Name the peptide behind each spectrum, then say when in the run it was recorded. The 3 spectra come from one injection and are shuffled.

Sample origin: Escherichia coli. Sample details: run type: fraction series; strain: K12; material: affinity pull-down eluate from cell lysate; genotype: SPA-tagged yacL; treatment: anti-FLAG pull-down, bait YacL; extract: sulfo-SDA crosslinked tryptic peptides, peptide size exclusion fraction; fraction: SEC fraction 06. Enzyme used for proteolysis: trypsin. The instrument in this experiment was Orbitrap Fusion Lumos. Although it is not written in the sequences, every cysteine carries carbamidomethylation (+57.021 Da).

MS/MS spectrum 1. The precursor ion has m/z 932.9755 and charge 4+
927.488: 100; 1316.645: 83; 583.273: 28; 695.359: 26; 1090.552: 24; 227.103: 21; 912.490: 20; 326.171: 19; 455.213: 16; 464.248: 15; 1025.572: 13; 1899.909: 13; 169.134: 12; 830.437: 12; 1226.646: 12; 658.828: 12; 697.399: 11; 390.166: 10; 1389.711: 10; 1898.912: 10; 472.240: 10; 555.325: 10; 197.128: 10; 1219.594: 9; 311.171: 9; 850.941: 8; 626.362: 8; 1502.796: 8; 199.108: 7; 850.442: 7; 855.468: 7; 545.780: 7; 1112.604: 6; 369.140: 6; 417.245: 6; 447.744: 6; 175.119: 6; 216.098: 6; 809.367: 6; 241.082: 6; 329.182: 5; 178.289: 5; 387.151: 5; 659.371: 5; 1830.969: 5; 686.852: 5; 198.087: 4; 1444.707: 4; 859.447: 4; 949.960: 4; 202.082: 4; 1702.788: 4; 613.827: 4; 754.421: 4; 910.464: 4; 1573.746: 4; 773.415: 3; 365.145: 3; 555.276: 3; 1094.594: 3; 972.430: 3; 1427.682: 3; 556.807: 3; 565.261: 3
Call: KGGVNVAAGTGISNYINTIPVEEQPEYPGNLELER
Match confidence: confident, 99%
Peak identities:
PV-CO internal	169.134
y1	175.119
PV internal	197.128
NT-H2O internal	198.087
PE-CO internal	199.108
SN internal	202.082
NT internal	216.098
PE internal	227.103
INT-H2O internal	311.171
PVE internal	326.171
INT internal	329.182
SNY internal	365.145
EEQ-H2O internal	369.140
EEQ internal	387.151
PEY internal	390.166
y3	417.245
b11-H2O^2+	447.744
PVEE internal	455.213
y8^2+	464.248
y9^2+	545.780
b6	555.325
b13^2+	556.807
PVEEQ internal	583.273
b14^2+	613.827
b7	626.362
y11^2+	658.828
y5	659.371
b15-NH3^2+	686.852
b15^2+	695.359
b8	697.399
b9	754.421
y6	773.415
y7	830.437
b18-H2O^2+	850.442
b18-NH3^2+	850.941
b10	855.468
b18^2+	859.447
y8-NH3	910.464
b11	912.490
y8	927.488
y16^2+	949.960
b12	1025.572
y9	1090.552
b13-H2O	1094.594
b13	1112.604
y10	1219.594
b14	1226.646
y11	1316.645
b15	1389.711
y12-NH3	1427.682
y12	1444.707
b16	1502.796
y13	1573.746
y14	1702.788
b19	1830.969
y16	1898.912
y16 13C	1899.909
Eluted at 49.0 min

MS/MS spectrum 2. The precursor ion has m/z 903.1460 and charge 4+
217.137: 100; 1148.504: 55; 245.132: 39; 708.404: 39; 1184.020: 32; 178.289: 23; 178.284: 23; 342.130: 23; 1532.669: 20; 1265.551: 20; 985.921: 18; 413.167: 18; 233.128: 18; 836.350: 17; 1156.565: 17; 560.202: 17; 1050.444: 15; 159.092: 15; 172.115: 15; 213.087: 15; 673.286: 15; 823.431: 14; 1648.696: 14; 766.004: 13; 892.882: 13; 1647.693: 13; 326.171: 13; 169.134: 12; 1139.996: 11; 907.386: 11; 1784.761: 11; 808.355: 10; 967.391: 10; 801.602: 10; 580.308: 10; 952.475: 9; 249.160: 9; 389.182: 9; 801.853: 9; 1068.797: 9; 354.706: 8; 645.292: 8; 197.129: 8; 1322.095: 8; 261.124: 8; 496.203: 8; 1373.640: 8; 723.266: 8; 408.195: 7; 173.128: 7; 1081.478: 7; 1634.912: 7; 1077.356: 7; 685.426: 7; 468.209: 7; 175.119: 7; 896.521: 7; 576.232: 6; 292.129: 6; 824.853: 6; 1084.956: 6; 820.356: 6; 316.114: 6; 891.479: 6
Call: MIYPDEAM[Oxidation]LYAPVEWHDCSEGFEDIRYEK
Match confidence: confident, 98%
Peak identities:
immonium W	159.092
PV-CO internal	169.134
PV internal	197.129
PD internal	213.087
a2	217.137
YP-CO internal	233.128
b2	245.132
YP internal	261.124
DEA internal	316.114
PVE internal	326.171
PDE internal	342.130
y5^2+	354.706
b3	408.195
PDEA internal	413.167
PDEAM[Oxidation] internal	560.202
PDEAM[Oxidation]L internal	673.286
y5	708.404
y18^3+	766.004
b7	820.356
y6	823.431
y14^2+	892.882
y7	952.475
b8	967.391
y15^2+	985.921
y16^2+	1050.444
y18-NH3^2+	1139.996
y18^2+	1148.504
y9	1156.565
y19^2+	1184.020
y20^2+	1265.551
y21^2+	1322.095
y12	1532.669
y13	1647.693
y13 13C	1648.696
y14	1784.761
Eluted at 47.8 min

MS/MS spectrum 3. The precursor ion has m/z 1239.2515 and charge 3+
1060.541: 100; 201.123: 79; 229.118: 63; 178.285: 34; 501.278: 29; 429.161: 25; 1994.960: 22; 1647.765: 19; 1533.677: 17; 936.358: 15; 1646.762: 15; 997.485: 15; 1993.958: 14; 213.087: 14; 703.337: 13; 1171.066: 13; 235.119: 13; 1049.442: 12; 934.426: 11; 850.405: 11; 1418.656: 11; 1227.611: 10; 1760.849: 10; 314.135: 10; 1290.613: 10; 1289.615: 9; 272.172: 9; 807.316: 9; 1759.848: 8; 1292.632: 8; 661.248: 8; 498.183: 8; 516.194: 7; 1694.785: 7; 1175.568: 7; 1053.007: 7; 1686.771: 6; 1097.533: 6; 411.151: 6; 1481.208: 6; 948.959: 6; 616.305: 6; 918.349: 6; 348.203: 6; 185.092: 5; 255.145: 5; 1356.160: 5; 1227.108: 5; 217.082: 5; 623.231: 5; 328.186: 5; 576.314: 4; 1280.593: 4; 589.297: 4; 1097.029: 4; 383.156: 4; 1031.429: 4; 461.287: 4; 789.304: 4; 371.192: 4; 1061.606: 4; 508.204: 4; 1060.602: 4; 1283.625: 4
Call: DLVPDTDSYQEIFAQPHLIDENDPLFSDTQPR
Match confidence: confident, 99%
Peak identities:
PD-CO internal	185.092
a2	201.123
PD internal	213.087
DT internal	217.082
b2	229.118
PH internal	235.119
y2-NH3	255.145
y2	272.172
PDT internal	314.135
b3	328.186
PHL internal	348.203
QEI internal	371.192
PDTD internal	429.161
PHLI internal	461.287
y4	501.278
SYQE internal	508.204
PDTDS internal	516.194
PHLID internal	576.314
y5	616.305
y6	703.337
y7	850.405
y16^2+	948.959
y17^2+	997.485
y18-NH3^2+	1053.007
y9	1060.541
y19^2+	1097.029
y19^2+ 13C	1097.533
y10	1175.568
y21^2+	1227.108
y21^2+ 13C	1227.611
y11	1289.615
y11 13C	1290.613
y12	1418.656
y13	1533.677
y14	1646.762
y14 13C	1647.765
y29^2+	1694.785
y15	1759.848
y15 13C	1760.849
y17	1993.958
y17 13C	1994.960
Eluted at 70.6 min